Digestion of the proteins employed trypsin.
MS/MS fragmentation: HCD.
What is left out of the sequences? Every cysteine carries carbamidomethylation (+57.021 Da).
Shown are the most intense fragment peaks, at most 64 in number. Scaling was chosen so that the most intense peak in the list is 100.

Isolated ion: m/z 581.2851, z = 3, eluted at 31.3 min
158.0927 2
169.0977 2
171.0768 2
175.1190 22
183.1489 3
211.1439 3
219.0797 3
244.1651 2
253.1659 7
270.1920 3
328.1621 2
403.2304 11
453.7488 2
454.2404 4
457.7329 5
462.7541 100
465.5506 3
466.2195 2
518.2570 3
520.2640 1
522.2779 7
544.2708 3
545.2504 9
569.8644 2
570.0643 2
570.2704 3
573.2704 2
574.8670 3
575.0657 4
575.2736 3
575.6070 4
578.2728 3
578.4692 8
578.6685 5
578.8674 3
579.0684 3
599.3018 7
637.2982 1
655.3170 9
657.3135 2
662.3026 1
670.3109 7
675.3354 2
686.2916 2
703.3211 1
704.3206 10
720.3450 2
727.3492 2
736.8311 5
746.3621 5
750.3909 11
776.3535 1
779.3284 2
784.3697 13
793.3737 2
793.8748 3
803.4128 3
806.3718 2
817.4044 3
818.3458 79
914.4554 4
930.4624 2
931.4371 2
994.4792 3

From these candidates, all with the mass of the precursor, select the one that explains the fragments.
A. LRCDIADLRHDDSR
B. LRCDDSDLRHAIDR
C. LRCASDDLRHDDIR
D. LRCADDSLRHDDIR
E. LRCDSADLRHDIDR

Answer: E

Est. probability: 99%
Peak labels: 462.7541: y7++; 818.3458: b7; 175.1190: y1; 784.3697: b13++; 403.2304: y3; 655.3170: y5; 545.2504: b4; 670.3109: b11++; 522.2779: internal-DLRH; 599.3018: y10++; 253.1659: b2-NH3; 736.8311: y12++; 575.6070: precursor-NH3+++; 454.2404: y7-NH3++; 518.2570: y4; 270.1920: b2; 544.2708: b9++; 328.1621: y5++; 466.2195: b8++; 806.3718: y13-NH3++; 686.2916: b6-NH3; 453.7488: y7-H2O++; 158.0927: y1-NH3; 931.4371: b8; 703.3211: b6; 520.2640: y8++